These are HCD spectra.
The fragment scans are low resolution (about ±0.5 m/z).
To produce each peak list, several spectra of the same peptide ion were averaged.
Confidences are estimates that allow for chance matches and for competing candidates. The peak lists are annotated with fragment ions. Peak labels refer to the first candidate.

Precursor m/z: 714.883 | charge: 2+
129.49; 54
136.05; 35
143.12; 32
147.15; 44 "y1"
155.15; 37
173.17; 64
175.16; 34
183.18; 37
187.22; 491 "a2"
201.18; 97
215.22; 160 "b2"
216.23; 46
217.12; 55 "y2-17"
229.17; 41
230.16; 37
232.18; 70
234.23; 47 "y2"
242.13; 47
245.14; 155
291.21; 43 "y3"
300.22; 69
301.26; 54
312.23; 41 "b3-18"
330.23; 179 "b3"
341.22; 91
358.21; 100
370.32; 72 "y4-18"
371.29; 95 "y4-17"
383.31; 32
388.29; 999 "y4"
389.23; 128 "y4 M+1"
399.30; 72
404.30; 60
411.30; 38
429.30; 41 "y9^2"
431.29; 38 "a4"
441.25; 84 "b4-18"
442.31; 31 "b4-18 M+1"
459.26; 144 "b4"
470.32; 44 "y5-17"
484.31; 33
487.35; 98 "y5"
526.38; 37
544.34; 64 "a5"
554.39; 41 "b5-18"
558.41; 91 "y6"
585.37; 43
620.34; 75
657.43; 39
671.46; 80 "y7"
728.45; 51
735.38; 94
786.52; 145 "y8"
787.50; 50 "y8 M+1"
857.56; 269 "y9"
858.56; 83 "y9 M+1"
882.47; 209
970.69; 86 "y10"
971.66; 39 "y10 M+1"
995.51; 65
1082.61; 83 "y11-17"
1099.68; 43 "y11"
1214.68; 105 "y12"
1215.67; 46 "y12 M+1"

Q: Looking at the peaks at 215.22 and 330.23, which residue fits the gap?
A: Gap 115.01: aspartate (D), residue mass 115.03.

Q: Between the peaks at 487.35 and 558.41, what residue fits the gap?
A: They sit 71.06 apart, and that matches alanine (A) (residue mass 71.04).

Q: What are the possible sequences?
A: TLDEIADIAVPGSK [almost certain]